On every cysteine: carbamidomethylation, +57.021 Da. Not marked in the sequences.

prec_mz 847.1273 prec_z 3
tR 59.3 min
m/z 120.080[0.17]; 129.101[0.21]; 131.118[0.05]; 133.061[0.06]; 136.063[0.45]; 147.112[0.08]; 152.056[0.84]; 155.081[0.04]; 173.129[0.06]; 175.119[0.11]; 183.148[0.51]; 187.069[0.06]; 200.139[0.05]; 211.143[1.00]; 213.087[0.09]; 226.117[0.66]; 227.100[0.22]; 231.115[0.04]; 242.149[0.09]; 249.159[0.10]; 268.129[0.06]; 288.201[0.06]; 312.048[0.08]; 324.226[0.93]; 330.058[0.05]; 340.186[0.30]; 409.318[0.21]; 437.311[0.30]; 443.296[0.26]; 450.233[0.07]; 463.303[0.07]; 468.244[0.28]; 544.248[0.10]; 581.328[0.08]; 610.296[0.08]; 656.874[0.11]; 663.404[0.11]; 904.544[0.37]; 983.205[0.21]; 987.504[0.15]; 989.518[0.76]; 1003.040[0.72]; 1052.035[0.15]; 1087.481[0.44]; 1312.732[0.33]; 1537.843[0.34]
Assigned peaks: b2 at 211.143 | b3 at 324.226 | y9-H3PO4 at 989.518 | y18-H3PO4 2+ at 1003.040 | int. QP at 226.117 | a2 at 183.148 | y9 at 1087.481 | b8 at 904.544 | y14-H3PO4 at 1537.843 | y12-H3PO4 at 1312.732 | int. LPE at 340.186 | b4 at 437.311 | int. PELQ at 468.244 | y4 at 443.296 | int. PE at 227.100 | a4 at 409.318 | y1-H2O at 129.101 | y18 2+ at 1052.035 | b6 at 663.404 | y12-H3PO4 2+ at 656.874 | y9 2+ at 544.248 | int. LQ at 242.149 | y1 at 147.112 | y5 at 610.296 | int. AK at 200.139
Call: LPLLPELQPQPLLPQHDS(+79.97)PAKK (90%)
Mods: phosphorylation on S18
Calculated mass: 2538.3611 Da
Cleavages seen: 9 of 21
Species: Homo sapiens
Neutral mass: 2538.360 Da
Residues the ladder does not order: L1-P2, P5-E6, L7-Q8, P9-L13, P14-D17, P19-K21

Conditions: Sample source (organism): Homo sapiens. Sample conditions: material: cancer cell line. The enzyme used for digestion was trypsin. Source instrument: Q Exactive Plus.